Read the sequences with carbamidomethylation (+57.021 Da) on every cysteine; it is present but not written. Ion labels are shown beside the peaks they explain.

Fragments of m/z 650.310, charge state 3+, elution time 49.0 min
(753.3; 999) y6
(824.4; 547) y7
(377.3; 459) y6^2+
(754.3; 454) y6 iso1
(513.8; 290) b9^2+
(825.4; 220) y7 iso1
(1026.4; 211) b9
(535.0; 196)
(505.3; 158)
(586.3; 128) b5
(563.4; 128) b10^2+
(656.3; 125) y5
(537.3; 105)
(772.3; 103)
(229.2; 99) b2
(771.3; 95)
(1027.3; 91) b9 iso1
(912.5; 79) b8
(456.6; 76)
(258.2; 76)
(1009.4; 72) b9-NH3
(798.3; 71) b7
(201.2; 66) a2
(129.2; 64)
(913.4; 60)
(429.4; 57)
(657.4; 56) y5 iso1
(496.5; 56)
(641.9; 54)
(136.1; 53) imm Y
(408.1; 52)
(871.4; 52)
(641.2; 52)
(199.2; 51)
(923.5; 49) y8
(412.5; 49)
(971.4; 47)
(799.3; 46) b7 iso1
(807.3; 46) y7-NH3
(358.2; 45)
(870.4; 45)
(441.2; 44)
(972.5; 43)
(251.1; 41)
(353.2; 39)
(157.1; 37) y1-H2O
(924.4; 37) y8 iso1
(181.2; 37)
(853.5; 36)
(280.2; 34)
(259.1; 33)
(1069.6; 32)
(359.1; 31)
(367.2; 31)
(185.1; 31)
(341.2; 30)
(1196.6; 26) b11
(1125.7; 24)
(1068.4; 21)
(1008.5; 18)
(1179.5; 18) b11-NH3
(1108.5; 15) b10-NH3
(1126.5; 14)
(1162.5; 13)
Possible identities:
1. LDNKDPDNNVAPGYNFR	confident
Modified residues: none
Formula: C84H125N25O29
Calculated mass: 1947.9075 Da
Bonds covered: 8 of 16
Observed mass: 1947.908 Da
Stretches of unproven order: L1-D2, N3-D5, P6-D7, G13-R17

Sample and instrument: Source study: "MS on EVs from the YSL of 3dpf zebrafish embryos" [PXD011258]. Taxon: Danio rerio. Conditions of this sample: material: extracellular vesicles. Digestion protease: trypsin. Peptides were fragmented with HCD and the spectra were recorded on LTQ Orbitrap. Fragment m/z values are accurate only to about 0.5.